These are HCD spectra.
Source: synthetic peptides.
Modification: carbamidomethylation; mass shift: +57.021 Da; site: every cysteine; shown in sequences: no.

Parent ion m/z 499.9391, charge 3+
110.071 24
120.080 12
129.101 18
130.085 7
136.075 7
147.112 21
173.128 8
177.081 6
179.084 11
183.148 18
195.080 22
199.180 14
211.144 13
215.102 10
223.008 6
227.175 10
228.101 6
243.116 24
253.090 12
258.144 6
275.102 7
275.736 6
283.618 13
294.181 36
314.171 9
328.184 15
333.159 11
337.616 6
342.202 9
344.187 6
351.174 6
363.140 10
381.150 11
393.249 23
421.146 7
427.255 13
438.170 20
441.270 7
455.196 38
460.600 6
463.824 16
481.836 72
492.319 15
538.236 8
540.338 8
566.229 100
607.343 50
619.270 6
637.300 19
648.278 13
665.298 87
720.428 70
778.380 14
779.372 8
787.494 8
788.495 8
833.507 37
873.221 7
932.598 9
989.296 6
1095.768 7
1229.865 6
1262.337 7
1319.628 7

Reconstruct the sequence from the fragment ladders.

The precursor at m/z 499.9391 with charge 3+ has a neutral mass of 1496.795 Da.

y series | from C-terminus | start H2O + H+ (19.018):
y1 147.112: +128.094 = K
y2 294.181: +147.069 = F
y3 393.249: +99.068 = V
y4 492.319: +99.070 = V
y5 607.343: +115.024 = D
y6 720.428: +113.085 = L/I
y7 833.507: +113.079 = L/I
What is left from the last y ion to MH+: 664.30 = unidentified residues

The b series goes from the N-terminus, and its starting value is a proton (1.007):
b2 253.090: +252.083 = possibly D + H (order not shown)
b3 381.150: +128.060 = Q
b4 438.170: +57.020 = G
b5 566.229: +128.059 = Q
b6 665.298: +99.069 = V
b7 778.380: +113.082 = L/I

Result: (252.083 Da)QGQVLLDVVFK, incomplete where a mass is shown. Read L as L or I.

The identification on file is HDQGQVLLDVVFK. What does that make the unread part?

The gap of 252.083 is HD, calculated 252.086.
Calculated mass 1496.799 Da; observed 1496.795 Da.

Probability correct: 99%
Peak annotations: y1 at 147.11, y2 at 294.18, y3 at 393.25, y4 at 492.32, y5 at 607.34, y6 at 720.43, y7 at 833.51, b2 at 253.09, b3 at 381.15, b4 at 438.17, b5 at 566.23, b5(2+) at 283.62, b6 at 665.30, b7 at 778.38, y1-H2O at 129.10, y1-NH3 at 130.09, b3-H2O at 363.14, b4-NH3 at 421.15, b5-NH3(2+) at 275.10, b6-NH3 at 648.28, a5 at 538.24, a6 at 637.30, LL-CO internal at 199.18, DV internal at 215.10, LL internal at 227.18, DVV internal at 314.17, LDV internal at 328.18, LLD internal at 342.20, LDVV internal at 427.26, VLLD internal at 441.27, immonium H at 110.07, immonium F at 120.08